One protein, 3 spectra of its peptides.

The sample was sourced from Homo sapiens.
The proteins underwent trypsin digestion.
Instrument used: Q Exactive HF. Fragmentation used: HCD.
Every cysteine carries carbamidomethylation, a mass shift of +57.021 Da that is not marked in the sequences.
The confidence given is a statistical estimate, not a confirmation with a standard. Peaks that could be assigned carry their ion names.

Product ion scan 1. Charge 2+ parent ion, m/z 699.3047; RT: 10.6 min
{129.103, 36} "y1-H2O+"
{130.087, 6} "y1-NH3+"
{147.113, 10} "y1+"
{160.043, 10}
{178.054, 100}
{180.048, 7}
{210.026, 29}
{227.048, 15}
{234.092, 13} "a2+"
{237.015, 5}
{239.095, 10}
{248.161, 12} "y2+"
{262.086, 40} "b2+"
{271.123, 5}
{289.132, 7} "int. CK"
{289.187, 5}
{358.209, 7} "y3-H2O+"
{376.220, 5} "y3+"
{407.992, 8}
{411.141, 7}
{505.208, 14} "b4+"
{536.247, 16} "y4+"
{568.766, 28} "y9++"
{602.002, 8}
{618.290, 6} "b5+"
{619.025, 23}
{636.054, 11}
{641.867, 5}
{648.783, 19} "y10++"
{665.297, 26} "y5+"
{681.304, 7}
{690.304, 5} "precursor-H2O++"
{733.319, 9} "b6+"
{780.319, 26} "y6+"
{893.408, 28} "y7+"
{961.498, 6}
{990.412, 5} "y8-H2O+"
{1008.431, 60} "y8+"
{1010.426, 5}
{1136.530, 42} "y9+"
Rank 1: TCKDLDECQTK
Confidence: 99%
Also possible: n/a

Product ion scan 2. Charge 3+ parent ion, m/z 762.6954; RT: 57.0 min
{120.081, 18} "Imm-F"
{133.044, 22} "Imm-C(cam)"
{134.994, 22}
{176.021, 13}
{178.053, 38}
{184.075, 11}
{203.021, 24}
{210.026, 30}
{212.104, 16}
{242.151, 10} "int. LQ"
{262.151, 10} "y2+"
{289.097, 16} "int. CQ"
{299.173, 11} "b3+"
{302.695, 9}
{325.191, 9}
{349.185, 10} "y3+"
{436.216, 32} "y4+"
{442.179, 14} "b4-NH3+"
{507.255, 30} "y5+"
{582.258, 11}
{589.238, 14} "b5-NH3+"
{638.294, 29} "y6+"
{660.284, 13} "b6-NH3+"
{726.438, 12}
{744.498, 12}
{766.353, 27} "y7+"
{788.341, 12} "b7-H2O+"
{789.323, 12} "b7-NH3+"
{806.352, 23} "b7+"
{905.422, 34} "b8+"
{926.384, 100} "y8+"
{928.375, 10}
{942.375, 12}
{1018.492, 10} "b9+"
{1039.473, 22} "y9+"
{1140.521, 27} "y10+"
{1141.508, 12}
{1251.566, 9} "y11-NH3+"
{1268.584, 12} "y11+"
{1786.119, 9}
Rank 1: QGLCFAEVLQTICQMASSSR
Confidence: 99%
Also possible: n/a

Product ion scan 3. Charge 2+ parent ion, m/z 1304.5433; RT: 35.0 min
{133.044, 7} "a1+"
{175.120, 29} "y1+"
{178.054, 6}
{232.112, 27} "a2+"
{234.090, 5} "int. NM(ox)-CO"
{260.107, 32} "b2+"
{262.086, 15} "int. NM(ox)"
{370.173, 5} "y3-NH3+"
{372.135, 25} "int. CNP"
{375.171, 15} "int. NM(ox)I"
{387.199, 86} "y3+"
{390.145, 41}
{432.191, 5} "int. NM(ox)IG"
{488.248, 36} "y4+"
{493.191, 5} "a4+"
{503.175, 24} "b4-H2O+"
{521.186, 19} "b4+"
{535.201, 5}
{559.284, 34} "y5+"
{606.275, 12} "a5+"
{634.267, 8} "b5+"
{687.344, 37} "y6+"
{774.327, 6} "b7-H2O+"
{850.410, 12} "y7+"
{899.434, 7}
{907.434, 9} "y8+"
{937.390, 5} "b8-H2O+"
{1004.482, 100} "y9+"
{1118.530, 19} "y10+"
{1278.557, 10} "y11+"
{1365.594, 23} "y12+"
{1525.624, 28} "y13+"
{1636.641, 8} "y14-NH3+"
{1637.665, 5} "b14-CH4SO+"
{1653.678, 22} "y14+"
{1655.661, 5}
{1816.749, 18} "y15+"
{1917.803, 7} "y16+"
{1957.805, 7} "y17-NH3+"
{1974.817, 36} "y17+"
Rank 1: CVNM(ox)IGTYQCSCNPGYQATPDR
Confidence: 99%
Also possible: n/a

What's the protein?
Fibrillin-2 (FBN2, P35556).